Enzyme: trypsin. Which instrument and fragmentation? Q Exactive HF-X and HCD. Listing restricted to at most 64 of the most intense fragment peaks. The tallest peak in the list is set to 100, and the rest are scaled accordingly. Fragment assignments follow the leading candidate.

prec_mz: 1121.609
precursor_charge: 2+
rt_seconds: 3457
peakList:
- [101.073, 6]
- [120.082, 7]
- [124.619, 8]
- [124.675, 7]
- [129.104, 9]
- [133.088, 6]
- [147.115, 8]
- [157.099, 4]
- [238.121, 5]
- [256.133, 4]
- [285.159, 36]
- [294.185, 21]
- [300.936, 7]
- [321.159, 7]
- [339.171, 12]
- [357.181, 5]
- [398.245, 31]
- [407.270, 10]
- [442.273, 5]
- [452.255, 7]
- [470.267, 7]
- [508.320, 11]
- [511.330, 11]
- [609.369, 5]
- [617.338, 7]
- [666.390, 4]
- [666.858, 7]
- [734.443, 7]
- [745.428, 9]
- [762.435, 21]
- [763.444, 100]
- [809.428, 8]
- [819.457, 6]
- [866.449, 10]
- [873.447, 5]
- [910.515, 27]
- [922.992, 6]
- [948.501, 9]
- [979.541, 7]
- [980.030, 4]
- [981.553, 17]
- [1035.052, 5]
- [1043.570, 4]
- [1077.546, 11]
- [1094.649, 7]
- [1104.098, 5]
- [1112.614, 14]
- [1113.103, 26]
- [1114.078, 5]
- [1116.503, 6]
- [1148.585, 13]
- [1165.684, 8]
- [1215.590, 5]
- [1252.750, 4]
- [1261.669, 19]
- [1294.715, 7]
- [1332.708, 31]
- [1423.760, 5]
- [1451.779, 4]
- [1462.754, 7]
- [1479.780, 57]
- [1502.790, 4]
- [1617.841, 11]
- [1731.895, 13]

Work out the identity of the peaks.
147.115  y1
294.185  y2
407.270  y3
508.320  y4
609.369  y5
666.390  y6
763.444  y7
910.515  y8
981.553  y9
1165.684  y11
1294.715  y12
1423.760  y13
1617.841  y15
809.428  y15++
1731.895  y16
866.449  y16++
922.992  y17++
979.541  y18++
1043.570  y19++
157.099  b2
285.159  b3
398.245  b4
511.330  b5
762.435  b7
819.457  b8
948.501  b9
1077.546  b10
1148.585  b11
1261.669  b12
1332.708  b13
666.858  b13++
1479.780  b14
745.428  y7-H2O
1035.052  y19-NH3++
1462.754  b14-NH3
129.104  a2
734.443  a7
1451.779  a14
1112.614  precursor-H2O++
1113.103  precursor-NH3++
238.121  PGT-H2O internal
256.133  PGT internal
357.181  PGTT internal
470.267  PGTTL internal
617.338  PGTTLF internal
101.073  immonium Q
120.082  immonium F

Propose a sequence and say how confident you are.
{"GVQLINHGEEALAFPGTTLFK": "confident"}

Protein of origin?
Quinone-dependent D-lactate dehydrogenase (dld, A0AB35FX32, Leuconostoc gelidum), residues 96 to 116 (shared; other genes: 1).

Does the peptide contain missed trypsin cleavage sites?
None.

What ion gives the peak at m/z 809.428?
The annotation at m/z 809.428 is y15++, which stands for the last 15 residues (HGEEALAFPGTTLFK), charge 2+.